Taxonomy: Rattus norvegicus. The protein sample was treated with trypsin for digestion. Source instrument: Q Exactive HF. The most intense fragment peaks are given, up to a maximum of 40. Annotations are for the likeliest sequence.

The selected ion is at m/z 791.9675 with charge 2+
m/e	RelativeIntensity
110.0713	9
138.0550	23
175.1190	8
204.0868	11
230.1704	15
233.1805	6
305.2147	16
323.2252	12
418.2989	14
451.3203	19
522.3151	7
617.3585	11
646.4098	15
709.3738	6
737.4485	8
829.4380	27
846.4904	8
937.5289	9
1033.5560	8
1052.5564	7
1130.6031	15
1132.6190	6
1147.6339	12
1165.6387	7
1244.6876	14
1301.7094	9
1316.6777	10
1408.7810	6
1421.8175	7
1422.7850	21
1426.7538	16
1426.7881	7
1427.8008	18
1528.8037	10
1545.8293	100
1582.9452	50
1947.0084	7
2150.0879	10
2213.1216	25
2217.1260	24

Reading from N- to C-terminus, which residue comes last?
Lysine [K].

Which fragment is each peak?
451.3203 = y1+ +K(+304.21), 737.4485 = y4+ +TNA, 937.5289 = y6+ +AE, 1052.5564 = y7+ +D, 1165.6387 = y8+ +I, 418.2989 = b1+ +(+304.21)-L, 646.4098 = b3+ +ID, 846.4904 = b5+ +AE, 1132.6190 = b8+ +TNA, 1147.6339 = y8-H2O+, 305.2147 = intact tag

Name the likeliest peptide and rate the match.
1) (+304.21)-LIDAETNAK(+304.21) (99%)

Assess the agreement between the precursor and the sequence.
m/z calculated: 791.9684. Resulting error: -1.2 ppm.

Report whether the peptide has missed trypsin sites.
No missed cleavages.